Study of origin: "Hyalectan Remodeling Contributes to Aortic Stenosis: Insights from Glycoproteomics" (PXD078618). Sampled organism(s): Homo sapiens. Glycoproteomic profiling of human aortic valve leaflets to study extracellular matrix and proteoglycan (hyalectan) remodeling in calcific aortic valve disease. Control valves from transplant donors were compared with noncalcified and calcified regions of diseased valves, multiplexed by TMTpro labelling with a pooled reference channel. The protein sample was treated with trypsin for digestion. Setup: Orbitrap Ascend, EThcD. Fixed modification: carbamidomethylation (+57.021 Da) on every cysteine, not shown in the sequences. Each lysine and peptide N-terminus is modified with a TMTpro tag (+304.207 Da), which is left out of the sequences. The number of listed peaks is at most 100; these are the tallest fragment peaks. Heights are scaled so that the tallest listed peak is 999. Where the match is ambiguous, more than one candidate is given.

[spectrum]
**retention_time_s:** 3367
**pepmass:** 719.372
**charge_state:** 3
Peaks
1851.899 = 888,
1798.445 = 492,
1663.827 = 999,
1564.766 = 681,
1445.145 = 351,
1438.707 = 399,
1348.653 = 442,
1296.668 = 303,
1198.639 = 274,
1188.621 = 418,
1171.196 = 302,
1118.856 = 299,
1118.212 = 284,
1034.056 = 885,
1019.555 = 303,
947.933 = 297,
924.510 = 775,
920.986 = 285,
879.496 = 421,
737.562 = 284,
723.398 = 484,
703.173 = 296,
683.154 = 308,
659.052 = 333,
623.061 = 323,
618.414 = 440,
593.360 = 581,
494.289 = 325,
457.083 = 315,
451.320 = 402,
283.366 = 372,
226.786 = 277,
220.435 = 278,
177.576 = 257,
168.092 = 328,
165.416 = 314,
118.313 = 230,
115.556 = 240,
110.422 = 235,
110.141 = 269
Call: GDVFPSYTCTCLK [0.99]
Mods: only the fixed ones | Bonds covered: 7 of 12 | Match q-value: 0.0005 | Source protein: Lactadherin (MFGE8, Q08431) | Protein's organism: Homo sapiens | Measured neutral mass: 2155.094 Da
Fragment assignments: 451.320: y1, 494.289: c2, 593.360: c3, 723.398: b4, 924.510: c6, 1188.621: c8, 1348.653: c9, 1564.766: z10, 1663.827: z11